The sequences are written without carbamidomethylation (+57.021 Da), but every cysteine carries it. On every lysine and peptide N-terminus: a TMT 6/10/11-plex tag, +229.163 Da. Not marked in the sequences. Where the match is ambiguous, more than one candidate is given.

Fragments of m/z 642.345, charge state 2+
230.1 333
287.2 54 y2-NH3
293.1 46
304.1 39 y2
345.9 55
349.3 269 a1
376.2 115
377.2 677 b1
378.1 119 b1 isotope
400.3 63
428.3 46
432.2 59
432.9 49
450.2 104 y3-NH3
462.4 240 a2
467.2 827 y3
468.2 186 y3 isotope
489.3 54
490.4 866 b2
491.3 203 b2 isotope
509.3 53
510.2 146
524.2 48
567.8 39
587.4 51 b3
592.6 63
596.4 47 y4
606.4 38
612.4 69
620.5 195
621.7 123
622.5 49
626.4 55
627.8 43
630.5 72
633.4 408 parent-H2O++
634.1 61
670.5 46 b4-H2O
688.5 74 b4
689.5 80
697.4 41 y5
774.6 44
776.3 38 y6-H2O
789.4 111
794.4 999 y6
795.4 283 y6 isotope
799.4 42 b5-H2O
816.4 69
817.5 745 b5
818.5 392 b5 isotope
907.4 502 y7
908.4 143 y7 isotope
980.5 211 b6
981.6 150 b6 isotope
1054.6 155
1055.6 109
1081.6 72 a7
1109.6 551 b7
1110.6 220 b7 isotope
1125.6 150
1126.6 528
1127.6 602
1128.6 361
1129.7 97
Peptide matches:
#1 FLPTEYER (0.99)
Monoisotopic mass: 1282.6760 Da
Share of listed intensity explained: 67%
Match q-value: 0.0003
Protein: Formin-like protein 1 (FMNL1, O95466)
Residues: 755-762
Species: Homo sapiens
Neutral mass: 1282.675 Da

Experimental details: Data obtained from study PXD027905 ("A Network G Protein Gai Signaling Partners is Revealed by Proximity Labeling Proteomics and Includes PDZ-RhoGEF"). The sample originates from Homo sapiens. The peptides result from digestion with trypsin. Which instrument and fragmentation? Orbitrap Fusion and CID. Fragment tolerance: 0.5 m/z.